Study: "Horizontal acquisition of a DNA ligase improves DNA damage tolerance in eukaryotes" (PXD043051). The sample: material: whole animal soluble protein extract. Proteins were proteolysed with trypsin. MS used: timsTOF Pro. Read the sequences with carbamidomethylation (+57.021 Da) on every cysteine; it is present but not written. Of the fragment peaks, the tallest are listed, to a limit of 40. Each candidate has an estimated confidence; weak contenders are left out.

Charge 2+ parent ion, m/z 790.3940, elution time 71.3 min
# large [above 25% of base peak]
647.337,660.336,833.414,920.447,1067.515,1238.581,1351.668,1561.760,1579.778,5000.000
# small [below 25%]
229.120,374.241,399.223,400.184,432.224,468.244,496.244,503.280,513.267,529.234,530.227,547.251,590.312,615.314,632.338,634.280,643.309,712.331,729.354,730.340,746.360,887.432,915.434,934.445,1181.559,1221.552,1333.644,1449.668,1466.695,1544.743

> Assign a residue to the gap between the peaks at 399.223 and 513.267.
With a residue mass of 114.043, asparagine (N) matches the gap of 114.044.

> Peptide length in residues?
The peptide has 15 residues.

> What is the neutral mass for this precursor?
1578.773 Da, i.e. (m/z − 1.00728) × 2.

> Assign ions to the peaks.
920.45: y9
1579.78: p
647.34: y7
833.41: y8
1351.67: y13
1238.58: y12
1067.52: y10
660.34: b6
1181.56: y11
513.27: b5
496.24: b5-NH3
1333.64: y13-H2O
643.31: b6-NH3
590.31: y6
632.34: a6
374.24: y4
730.34: b7-NH3
915.43: b8-H2O
1449.67: y14-NH3
503.28: y5
400.18: internal DIGN
729.35: b7-H2O
399.22: b4
1221.55: y12-NH3
432.22: internal IGNF
1466.70: y14
229.12: b2

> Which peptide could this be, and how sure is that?
LDIGNFSWGSEGVAK
ID confidence: almost certain, 99%